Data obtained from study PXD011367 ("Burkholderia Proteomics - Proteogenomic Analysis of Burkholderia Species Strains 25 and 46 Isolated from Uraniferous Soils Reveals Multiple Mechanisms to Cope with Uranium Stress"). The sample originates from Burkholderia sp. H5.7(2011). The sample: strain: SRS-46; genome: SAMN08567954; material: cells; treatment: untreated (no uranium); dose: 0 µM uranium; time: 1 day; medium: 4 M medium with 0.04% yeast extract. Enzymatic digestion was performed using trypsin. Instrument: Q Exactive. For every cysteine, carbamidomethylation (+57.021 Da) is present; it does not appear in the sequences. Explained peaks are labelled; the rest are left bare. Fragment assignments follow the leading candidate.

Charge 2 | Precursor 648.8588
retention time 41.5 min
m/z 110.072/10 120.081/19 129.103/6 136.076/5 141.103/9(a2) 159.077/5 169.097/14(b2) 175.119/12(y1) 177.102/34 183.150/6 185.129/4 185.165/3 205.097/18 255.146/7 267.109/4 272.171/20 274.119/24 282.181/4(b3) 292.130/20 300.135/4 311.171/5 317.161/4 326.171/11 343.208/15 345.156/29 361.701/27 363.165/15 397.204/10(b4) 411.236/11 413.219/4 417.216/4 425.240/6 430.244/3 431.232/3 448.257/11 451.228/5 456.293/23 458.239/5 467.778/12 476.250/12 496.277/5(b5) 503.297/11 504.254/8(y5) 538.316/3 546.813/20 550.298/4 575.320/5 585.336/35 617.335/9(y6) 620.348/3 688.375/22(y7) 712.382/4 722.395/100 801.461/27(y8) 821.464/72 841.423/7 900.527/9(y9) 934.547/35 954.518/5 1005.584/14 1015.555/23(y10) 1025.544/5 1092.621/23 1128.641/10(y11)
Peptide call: APIDVLALSNGAR
Estimated confidence: 0.90
Chemical formula: C56H97N17O18 | Precursor error: -12.9 ppm | Bonds covered: 8 of 12 | Order taken from the database: A1-P2, S9-A12